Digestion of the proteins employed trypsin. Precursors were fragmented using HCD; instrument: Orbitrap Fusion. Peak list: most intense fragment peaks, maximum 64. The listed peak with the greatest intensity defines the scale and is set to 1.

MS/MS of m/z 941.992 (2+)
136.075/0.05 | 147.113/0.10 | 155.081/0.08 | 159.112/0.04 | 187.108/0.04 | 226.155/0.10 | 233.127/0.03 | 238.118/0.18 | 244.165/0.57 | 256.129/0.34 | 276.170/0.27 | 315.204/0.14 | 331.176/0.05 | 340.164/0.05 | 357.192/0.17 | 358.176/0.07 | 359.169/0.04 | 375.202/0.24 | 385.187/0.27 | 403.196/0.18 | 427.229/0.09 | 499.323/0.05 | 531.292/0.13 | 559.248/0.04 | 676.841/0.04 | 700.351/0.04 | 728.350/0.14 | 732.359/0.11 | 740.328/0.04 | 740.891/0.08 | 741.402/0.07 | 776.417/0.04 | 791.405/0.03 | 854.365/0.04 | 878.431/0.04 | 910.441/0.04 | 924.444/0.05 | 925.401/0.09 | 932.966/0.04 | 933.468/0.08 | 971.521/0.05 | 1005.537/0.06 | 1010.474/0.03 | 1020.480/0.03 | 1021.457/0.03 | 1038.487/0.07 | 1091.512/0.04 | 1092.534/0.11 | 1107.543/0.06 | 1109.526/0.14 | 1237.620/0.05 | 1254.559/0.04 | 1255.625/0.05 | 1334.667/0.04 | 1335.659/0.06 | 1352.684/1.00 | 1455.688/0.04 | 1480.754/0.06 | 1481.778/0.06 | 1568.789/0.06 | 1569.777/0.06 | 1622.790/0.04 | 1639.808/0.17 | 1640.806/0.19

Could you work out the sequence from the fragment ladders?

Precursor record: m/z 941.992 | charge 2+ | neutral mass 1881.969 Da.

The y ladder begins at 19.018 (water plus a proton) and is read from the C-terminus:
y1 147.113: +128.095 = K
y2 244.165: +97.052 = P
y3 315.204: +71.039 = A
y5 499.323: +184.119 = a gap (could be A + L/I, in either order)
y 1005.537: +506.214 = a gap that this step does not resolve
y 1255.625: +250.088 = a gap (could be C + F, or S + Y, in either order)
y 1352.684: +97.059 = P
MH+ exceeds the last y ion by 530.29, corresponding to a gap that this step does not resolve

b ladder as read from the N-terminus, with a proton (1.007) as the base:
b2 155.081: +154.074 = a gap (could be G + P, in either order)
b3 256.129: +101.048 = T
b4 403.196: +147.067 = F
b5 531.292: +128.096 = K
b7 791.405: +260.113 = a gap (could be L/I + M(+15.99), or P + Y, in either order)
b8 878.431: +87.026 = S
b 1107.543: +229.112 = a gap (could be Q + T, in either order)
b 1455.688: +348.145 = a gap that this step does not resolve
b 1568.789: +113.101 = L/I
b 1639.808: +71.019 = A
What is left from the last b ion to MH+ less water: 225.16 = a gap (could be K + P, in either order)

From b 791.405, y 1255.625 and the neutral mass: 163.05 = Y
From b 1107.543, y 499.323 and the neutral mass: 277.12 = a gap (could be N + Y, in either order)
From b 1455.688, y 499.323 and the neutral mass: 71.03 = A

Putting the steps together: [gap 154.074]TFKPYS[gap 229.112][gap 277.12]ALAPK. This is not a full sequence. Each L may be isoleucine.

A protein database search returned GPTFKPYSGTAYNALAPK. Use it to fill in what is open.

154.074 Da is GP, whose residues add up to 154.074.
229.112 Da is GTA, whose residues add up to 229.106.
277.12 Da is YN, whose residues add up to 277.106.
Calculated mass 1881.962 Da; observed 1881.969 Da.

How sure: 0.99
Assigned peaks: imm(Y) (136.075), y1 (147.113), b2 (155.081), y2-H2O (226.155), b3-H2O (238.118), y2 (244.165), b3 (256.129), internal FK (276.170), y3 (315.204), a4 (375.202), b4-H2O (385.187), b4 (403.196), y5 (499.323), b5 (531.292), y13++ (676.841), b14++ (728.350), y14++ (740.891), b7 (791.405), b8 (878.431), p-NH3++ (933.468), y10 (1005.537), b11 (1107.543), y12-H2O (1237.620), y12 (1255.625), y13-H2O (1334.667), y13-NH3 (1335.659), y13 (1352.684), b14 (1455.688), b15 (1568.789), b16-NH3 (1622.790), b16 (1639.808), b16 iso1 (1640.806)